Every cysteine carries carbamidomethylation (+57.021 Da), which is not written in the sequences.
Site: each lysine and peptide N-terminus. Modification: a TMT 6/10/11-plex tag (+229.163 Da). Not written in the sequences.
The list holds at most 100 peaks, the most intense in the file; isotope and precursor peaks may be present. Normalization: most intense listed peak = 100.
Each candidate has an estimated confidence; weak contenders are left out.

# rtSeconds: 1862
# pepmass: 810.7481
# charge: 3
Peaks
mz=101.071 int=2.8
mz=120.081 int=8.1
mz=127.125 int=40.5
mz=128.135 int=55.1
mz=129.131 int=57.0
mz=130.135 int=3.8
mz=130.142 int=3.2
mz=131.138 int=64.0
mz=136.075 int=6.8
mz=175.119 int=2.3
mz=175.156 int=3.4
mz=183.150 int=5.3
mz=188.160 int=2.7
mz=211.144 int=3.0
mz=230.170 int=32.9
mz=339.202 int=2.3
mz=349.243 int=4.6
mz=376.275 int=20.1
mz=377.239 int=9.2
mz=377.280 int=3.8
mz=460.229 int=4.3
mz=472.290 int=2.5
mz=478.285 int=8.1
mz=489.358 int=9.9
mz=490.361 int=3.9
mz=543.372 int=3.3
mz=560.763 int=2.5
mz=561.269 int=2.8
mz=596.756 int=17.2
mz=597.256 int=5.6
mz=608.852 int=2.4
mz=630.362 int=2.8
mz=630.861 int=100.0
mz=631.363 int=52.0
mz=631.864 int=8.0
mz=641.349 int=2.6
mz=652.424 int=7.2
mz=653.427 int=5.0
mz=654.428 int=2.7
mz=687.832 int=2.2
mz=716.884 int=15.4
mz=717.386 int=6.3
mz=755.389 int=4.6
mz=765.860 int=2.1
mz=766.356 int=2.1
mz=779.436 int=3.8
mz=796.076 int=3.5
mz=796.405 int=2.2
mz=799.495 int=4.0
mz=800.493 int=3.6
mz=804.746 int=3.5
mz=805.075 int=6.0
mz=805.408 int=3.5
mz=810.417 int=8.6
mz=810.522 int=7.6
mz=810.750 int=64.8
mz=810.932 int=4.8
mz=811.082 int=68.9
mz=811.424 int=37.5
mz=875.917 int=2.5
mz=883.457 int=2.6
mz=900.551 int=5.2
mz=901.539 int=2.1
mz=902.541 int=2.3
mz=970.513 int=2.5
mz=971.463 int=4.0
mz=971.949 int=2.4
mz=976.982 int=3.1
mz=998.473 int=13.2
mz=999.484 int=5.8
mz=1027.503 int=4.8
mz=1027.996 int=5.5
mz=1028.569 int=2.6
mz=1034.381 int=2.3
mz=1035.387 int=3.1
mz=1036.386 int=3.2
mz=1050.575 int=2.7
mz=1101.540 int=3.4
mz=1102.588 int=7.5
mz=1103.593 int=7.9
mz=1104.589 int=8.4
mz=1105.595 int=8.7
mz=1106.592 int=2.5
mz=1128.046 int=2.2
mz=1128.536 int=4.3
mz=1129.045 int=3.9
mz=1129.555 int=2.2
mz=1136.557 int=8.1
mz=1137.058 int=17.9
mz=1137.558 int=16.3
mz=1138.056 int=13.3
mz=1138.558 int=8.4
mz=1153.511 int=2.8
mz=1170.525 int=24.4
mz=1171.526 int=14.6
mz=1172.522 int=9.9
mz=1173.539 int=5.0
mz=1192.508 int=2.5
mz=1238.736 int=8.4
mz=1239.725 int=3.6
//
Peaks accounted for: none
Match: not identified
Measured neutral mass: 2429.222 Da

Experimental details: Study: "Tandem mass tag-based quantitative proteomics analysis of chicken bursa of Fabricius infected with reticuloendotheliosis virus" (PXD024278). Sample origin: Gallus gallus. The study examines how reticuloendotheliosis virus infection changes the proteome of the chicken bursa of Fabricius over time. Uninfected control chickens were compared with chickens 7, 14, 21 and 28 days after intraperitoneal infection, three chickens per group, using TMT labelling with all groups pooled in each multiplexed set. Experimental condition: strain: specific-pathogen-free chicken; material: bursa of Fabricius; fraction: 5. Enzyme used for proteolysis: trypsin. Note that the data were acquired on Q Exactive Plus with HCD fragmentation.